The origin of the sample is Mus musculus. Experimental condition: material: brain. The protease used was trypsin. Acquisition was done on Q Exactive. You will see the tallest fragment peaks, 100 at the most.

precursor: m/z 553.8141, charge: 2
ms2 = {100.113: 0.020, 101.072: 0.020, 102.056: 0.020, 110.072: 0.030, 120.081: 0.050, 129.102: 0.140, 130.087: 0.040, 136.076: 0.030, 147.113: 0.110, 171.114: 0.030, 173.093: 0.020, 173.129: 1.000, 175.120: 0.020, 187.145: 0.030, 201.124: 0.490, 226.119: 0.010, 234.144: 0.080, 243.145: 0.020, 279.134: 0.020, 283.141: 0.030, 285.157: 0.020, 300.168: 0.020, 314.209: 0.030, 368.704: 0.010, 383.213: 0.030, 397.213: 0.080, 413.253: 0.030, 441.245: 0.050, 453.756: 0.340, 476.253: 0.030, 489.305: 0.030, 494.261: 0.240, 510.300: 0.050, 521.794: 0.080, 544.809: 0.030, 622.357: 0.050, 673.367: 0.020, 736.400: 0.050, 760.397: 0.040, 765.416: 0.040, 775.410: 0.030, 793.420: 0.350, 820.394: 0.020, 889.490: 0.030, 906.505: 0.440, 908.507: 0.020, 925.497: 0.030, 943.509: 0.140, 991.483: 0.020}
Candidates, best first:
1) SILGNKPYSK (very high)
Mods: none | Calculated mass: 1105.6132 Da | Matched intensity: 82% | Bond coverage: 9 of 9 | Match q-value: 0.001 | Protein: Voltage-gated potassium channel subunit beta-2 (Kcnab2, P62482) | Organism: Mus musculus | Neutral mass: 1105.614 Da | Residues whose order the peaks leave open: none
Marked peaks:
| m/z | ion |
|---|---|
| 173.129 | a2 |
| 201.124 | b2 |
| 906.505 | y8 |
| 793.420 | y7 |
| 453.756 | y8++ |
| 494.261 | y4 |
| 129.102 | y1-H2O |
| 147.113 | y1 |
| 234.144 | y2 |
| 397.213 | y3 |
| 510.300 | y9++ |
| 622.357 | y5 |
| 736.400 | y6 |
| 130.087 | y1-NH3 |
| 136.076 | imm(Y) |
| 171.114 | int. LG |
| 314.209 | b3 |
| 413.253 | int. LGNK |
| 476.253 | y4-H2O |
| 544.809 | prec-H2O++ |
| 775.410 | y7-H2O |
| 243.145 | int. NK |
| 285.157 | int. LGN |
| 300.168 | int. GNK |
| 368.704 | y6++ |